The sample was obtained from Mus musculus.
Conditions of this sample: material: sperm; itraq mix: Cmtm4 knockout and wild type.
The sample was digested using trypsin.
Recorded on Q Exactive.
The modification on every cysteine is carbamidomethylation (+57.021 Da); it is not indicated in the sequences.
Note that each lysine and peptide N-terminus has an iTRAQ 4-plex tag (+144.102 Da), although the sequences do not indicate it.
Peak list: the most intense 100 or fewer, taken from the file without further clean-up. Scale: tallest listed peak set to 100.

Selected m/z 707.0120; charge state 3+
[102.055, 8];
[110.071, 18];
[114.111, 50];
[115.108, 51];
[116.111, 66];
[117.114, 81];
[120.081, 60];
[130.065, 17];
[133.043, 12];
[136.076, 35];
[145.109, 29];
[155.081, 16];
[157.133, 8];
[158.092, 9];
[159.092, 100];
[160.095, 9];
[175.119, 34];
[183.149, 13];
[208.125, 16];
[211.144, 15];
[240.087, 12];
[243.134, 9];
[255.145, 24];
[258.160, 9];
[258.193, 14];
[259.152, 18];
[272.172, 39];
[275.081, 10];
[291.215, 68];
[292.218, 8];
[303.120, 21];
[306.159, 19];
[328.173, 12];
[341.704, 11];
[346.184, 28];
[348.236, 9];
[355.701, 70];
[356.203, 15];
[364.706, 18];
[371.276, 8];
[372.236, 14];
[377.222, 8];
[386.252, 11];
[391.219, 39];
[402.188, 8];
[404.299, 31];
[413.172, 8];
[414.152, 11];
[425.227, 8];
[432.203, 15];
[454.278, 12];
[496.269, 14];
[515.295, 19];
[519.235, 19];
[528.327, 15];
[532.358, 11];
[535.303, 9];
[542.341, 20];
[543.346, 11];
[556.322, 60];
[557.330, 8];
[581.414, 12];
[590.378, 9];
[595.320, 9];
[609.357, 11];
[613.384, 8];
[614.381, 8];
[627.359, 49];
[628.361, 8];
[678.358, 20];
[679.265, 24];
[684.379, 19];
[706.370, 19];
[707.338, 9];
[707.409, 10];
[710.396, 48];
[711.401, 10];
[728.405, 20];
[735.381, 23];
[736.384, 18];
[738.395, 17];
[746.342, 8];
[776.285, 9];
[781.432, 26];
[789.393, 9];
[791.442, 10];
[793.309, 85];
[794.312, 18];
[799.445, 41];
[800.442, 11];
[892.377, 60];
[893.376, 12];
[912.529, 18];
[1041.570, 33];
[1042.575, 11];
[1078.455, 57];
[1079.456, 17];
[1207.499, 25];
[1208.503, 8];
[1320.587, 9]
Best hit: GGSPLATALEWVNCSCPR
How sure: 0.99
Mods: only the fixed ones | Formula: C87[13C]3H143N26[15N]O28S2 | Theoretical neutral mass: 2118.0108 Da | Precursor error: +1.6 ppm | Share of listed intensity explained: 60% | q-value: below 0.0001 | Precursor neutral mass: 2118.014 Da | Residues the ladder does not order: G1-G2, P4-L5
Explained peaks: imm E 102.055 | tag reporter 114.111 | tag reporter 115.108 | tag reporter 116.111 | tag reporter 117.114 | imm C(cam) 133.043 | cleaved tag 145.109 | y1-NH3 158.092 | imm W 159.092 | imm W iso1 160.095 | y1 175.119 | int. PL-CO 183.149 | int. PL 211.144 | int. LE 243.134 | y2-NH3 255.145 | b2 259.152 | y2 272.172 | int. NC 275.081 | b3-H2O 328.173 | b3 346.184 | b4-H2O 425.227 | y3 432.203 | y4 519.235 | a5 528.327 | b5 556.322 | b5 iso1 557.330 | b6 627.359 | b6 iso1 628.361 | y5 679.265 | b7-H2O 710.396 | b7-H2O iso1 711.401 | b7 728.405 | y6-NH3 776.285 | b8-H2O 781.432 | y6 793.309 | y6 iso1 794.312 | b8 799.445 | b8 iso1 800.442 | y7 892.377 | y7 iso1 893.376 | b9 912.529 | b10 1041.570 | b10 iso1 1042.575 | y8 1078.455 | y8 iso1 1079.456 | y9 1207.499 | y9 iso1 1208.503 | y10 1320.587